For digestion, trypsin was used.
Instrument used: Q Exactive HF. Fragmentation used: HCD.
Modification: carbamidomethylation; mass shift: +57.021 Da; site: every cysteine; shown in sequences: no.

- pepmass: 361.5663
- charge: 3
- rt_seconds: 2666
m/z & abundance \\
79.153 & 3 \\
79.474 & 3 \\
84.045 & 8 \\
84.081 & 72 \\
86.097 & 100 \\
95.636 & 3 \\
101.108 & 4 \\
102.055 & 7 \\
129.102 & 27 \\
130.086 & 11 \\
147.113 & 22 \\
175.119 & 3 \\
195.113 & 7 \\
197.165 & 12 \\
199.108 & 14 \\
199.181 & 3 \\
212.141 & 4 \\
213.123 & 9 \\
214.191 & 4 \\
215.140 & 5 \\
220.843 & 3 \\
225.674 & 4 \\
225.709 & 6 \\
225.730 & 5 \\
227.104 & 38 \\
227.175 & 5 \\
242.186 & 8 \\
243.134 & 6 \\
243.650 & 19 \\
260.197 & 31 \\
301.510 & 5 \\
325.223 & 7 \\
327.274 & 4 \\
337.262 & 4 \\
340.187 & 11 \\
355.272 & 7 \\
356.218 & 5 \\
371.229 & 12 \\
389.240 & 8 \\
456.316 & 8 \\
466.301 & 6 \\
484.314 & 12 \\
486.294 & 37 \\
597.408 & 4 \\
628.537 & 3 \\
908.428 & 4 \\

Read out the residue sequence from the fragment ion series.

Precursor: m/z 361.5663; charge: 3+; neutral mass: 1081.677 Da.

Start at 19.018 (water plus a proton) and follow the y series from the C-terminus:
y1 147.113: +128.095 = K
y2 260.197: +113.084 = L/I
y3 389.240: +129.043 = E
y4 486.294: +97.054 = P
From the final y ion to the full peptide (MH+): 596.39 = a gap, left open

b series read N-terminus first; origin at a proton (1.007):
b2 242.186: +241.179 = a gap that fits K + L/I (order open)
b3 355.272: +113.086 = L/I
b4 484.314: +129.042 = E

b 484.314 plus y 486.294 differs from the neutral mass plus two protons by 113.08 = L/I

Together the steps give <241.179>LELPELK, with each open stretch written as its mass. Each L may be isoleucine.

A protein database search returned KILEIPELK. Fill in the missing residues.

241.179 = KI (calculated 241.179)
The peptide's calculated mass is 1081.675 Da.

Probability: 99%
Assigned peaks: [(147.113, "y1"), (260.197, "y2"), (389.240, "y3"), (486.294, "y4"), (243.650, "y4++"), (242.186, "b2"), (355.272, "b3"), (484.314, "b4"), (129.102, "y1-H2O"), (130.086, "y1-NH3"), (371.229, "y3-H2O"), (337.262, "b3-H2O"), (466.301, "b4-H2O"), (101.108, "a1"), (214.191, "a2"), (327.274, "a3"), (456.316, "a4"), (199.108, "int(PE-CO)"), (199.181, "int(IL-CO)"), (215.140, "int(LE-CO)"), (227.104, "int(PE)"), (227.175, "int(IL)"), (243.134, "int(LE)"), (340.187, "int(EIP)"), (356.218, "int(ILE)"), (84.045, "E-H2O immonium"), (84.081, "K-NH3 immonium"), (86.097, "L/I immonium"), (102.055, "E immonium")]